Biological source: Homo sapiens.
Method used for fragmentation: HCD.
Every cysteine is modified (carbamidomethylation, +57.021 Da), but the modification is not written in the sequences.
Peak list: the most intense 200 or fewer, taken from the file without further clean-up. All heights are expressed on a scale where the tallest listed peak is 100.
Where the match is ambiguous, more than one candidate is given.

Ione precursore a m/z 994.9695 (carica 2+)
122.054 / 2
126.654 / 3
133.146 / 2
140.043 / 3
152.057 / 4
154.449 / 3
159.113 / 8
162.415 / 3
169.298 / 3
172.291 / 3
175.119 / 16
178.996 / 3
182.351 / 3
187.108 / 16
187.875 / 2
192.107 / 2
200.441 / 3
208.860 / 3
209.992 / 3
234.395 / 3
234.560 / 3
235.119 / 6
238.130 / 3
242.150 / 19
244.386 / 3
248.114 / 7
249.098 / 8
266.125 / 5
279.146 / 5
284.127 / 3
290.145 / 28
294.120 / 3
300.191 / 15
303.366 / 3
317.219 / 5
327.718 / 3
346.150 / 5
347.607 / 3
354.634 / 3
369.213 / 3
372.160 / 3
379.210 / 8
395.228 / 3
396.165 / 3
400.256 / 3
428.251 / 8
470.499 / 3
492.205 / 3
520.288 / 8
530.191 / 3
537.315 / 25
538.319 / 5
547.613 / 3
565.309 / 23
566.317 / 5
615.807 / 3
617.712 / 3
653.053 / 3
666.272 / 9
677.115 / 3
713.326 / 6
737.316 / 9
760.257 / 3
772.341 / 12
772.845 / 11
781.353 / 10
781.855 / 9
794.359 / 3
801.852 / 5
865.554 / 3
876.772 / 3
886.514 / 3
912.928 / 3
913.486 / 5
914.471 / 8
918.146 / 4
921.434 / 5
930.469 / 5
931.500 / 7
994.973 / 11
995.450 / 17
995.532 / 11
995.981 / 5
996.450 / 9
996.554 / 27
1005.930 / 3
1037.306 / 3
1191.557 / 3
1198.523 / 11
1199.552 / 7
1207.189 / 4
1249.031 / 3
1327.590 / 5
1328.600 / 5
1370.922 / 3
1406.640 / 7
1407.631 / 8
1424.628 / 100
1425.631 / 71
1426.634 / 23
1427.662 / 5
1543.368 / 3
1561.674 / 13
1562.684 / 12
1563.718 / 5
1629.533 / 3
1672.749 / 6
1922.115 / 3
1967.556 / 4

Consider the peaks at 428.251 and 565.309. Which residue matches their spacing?
They sit 137.058 apart, and that matches histidine (H) (residue mass 137.059).

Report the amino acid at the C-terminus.
R, that is, arginine.

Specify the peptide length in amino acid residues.
Its length is 19 residues.

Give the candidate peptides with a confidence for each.
SVLQHPEGGYAIASSSDDR
Confidence: 99%

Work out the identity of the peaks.
159.11 (a2) | 175.12 (y1) | 187.11 (b2) | 235.12 (internal-HP) | 238.13 (internal-QH-CO) | 242.15 (internal-LQ) | 266.13 (internal-QH) | 284.13 (internal-PEG) | 290.15 (y2) | 300.19 (b3) | 379.21 (internal-LQH) | 400.26 (a4) | 428.25 (b4) | 492.21 (y4) | 537.32 (a5) | 538.32 (a5 isotope) | 565.31 (b5) | 566.32 (b5 isotope) | 666.27 (y6) | 737.32 (y7) | 772.34 (y15-H2O++) | 772.85 (y15-H2O++ isotope) | 781.35 (y15++) | 781.86 (y15++ isotope) | 921.43 (y9) | 994.97 (parent++) | 1198.52 (y12) | 1327.59 (y13) | 1328.60 (y13 isotope) | 1406.64 (y14-H2O) | 1407.63 (y14-H2O isotope) | 1424.63 (y14) | 1425.63 (y14 isotope) | 1426.63 (y14 2nd isotope) | 1561.67 (y15) | 1562.68 (y15 isotope)

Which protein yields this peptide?
Ubiquitin-like modifier-activating enzyme ATG7 (ATG7, O95352), residues 593 to 611.

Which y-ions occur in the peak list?
y1, y2, y4, y6, y7, y9, y12, y13, y14 and y15.

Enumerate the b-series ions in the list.
b2, b3, b4 and b5.

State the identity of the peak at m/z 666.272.
What appears at m/z 666.272 is y6, namely the last 6 residues (SSSDDR), charge 1+.